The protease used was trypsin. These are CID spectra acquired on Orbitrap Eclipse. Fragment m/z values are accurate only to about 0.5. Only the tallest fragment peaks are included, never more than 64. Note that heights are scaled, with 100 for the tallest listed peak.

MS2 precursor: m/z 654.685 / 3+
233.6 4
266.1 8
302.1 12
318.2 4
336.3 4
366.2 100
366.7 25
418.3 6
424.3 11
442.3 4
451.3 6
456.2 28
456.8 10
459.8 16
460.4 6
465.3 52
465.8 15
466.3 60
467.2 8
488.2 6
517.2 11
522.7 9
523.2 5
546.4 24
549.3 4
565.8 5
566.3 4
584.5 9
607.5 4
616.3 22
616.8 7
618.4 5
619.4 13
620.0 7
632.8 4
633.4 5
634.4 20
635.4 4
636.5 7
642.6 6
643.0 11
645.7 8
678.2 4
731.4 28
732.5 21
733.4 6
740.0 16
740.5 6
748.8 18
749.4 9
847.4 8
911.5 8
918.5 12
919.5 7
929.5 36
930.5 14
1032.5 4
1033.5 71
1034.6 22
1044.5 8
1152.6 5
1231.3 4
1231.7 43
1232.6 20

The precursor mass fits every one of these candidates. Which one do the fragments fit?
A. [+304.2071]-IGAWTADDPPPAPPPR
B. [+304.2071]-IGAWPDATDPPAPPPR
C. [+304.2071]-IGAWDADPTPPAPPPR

[+304.2071]-IGAWDADPTPPAPPPR (C). Matches among the b and y ions: 9 for A, 9 for B and 16 for C.

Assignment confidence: 99%
Ions assigned: y4 466.3, y6 634.4, y7 731.4, y7^2 366.2, y9 929.5, y9^2 465.3, y10 1044.5, y10^2 522.7, b1 418.3, b3 546.4, b5 847.4, b5^2 424.3, b6 918.5, b6^2 459.8, b7 1033.5, b7^2 517.2, b8^2 565.8, b9 1231.7, b12^2 748.8, y9-H2O 911.5, y9-H2O^2 456.2, y11-H2O^2 549.3, b12-H2O^2 740.0, y4+i 467.2, y6+i 635.4, b6+i 919.5, y9+i 930.5, b7+i 1034.6, b9+i 1232.6